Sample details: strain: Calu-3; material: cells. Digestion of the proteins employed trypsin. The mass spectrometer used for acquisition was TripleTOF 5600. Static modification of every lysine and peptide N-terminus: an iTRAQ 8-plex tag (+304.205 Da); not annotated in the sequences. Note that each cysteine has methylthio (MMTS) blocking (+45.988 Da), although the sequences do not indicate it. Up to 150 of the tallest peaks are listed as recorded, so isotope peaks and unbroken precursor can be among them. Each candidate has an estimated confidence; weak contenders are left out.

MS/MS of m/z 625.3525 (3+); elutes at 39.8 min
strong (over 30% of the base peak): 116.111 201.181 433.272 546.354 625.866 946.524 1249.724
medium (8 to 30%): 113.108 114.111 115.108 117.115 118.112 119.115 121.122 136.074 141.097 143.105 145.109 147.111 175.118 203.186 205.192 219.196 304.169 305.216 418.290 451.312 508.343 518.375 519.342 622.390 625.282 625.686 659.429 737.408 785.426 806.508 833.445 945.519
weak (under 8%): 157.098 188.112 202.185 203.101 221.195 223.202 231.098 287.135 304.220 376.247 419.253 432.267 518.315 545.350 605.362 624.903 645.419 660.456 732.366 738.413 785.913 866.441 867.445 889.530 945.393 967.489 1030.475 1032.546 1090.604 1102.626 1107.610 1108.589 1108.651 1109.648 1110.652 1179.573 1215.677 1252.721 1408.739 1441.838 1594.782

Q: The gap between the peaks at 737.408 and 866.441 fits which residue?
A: Taking the difference yields 129.033, in agreement with glutamate (E), residue mass 129.043.

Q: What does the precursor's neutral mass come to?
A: 1873.036 Da, found by subtracting 1.00728 from the m/z and multiplying the difference by 3.

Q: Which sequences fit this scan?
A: {"QLIFTTEDNGK": 0.99}

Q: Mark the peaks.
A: 113.108 (tag reporter) | 114.111 (tag reporter) | 115.108 (tag reporter) | 116.111 (tag reporter) | 117.115 (tag reporter) | 118.112 (tag reporter) | 119.115 (tag reporter) | 121.122 (tag reporter) | 433.272 (b1) | 451.312 (y1) | 508.343 (y2) | 546.354 (b2) | 605.362 (y3-NH3) | 622.390 (y3) | 659.429 (b3) | 737.408 (y4) | 738.413 (y4+i) | 806.508 (b4) | 866.441 (y5) | 889.530 (b5-H2O) | 967.489 (y6)

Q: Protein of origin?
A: Translin-associated protein X (TSNAX, Q99598), residues 151 to 161.

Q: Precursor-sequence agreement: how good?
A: Referenced to the computed m/z of 625.3542, the error is -2.7 ppm.